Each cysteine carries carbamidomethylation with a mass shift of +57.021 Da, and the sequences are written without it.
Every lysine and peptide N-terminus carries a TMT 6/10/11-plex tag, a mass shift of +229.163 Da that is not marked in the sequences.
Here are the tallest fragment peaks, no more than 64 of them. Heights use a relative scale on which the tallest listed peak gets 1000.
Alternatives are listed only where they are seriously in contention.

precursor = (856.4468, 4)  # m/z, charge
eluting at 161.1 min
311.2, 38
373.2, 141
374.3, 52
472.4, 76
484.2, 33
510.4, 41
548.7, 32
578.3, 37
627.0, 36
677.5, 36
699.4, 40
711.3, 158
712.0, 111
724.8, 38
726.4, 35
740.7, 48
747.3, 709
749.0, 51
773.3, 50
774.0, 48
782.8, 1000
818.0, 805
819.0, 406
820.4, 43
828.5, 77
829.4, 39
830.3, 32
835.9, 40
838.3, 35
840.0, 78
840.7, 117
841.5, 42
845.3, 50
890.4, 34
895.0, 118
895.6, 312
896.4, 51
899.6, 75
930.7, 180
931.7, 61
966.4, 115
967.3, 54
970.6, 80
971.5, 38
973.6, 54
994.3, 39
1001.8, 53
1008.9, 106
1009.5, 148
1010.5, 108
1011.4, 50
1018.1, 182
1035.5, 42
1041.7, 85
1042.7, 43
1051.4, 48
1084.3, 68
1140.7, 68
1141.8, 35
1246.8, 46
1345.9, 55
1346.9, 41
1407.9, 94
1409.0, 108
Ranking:
- YWM(ox)DPAPEDAAAAAPAAAPAVVAAAEQVVVVR | good
Mods: oxidation on M3
Elemental formula: C151[13C]4H241N38[15N]O46S
Mass error: +1.1 ppm
Explained intensity: 35%
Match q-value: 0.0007
From protein: Narbonolide/10-deoxymethynolide synthase PikA1 (PAPYR_8948, A0ABQ8U9J5)
Residues: 6102-6133
Labelled peaks: 818.0 (b13++) | 930.7 (y20++) | 1009.5 (b6+) | 373.2 (y3+) | 895.0 (y19++) | 966.4 (y21++) | 1010.5 (b6+ M+1) | 1008.9 (b18++) | 1407.9 (y14+) | 1041.7 (y10+) | 970.6 (y9+) | 828.5 (y7+) | 472.4 (y4+) | 899.6 (y8+) | 1140.7 (y11+) | 1001.8 (y22++) | 1042.7 (y10+ M+1) | 829.4 (y7+ M+1) | 971.5 (y9+ M+1) | 1141.8 (y11+ M+1) | 726.4 (b3+)

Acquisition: organism=Paratrimastix pyriformis. Recorded for this sample: material: cells; tmt channels: differential centrifugation subcellular fractions (LOPIT). Peptides were generated by digestion with trypsin. For these measurements the instrument was Orbitrap Fusion and fragmentation was done by CID. Low-resolution MS/MS; allow 0.5 m/z on fragment masses.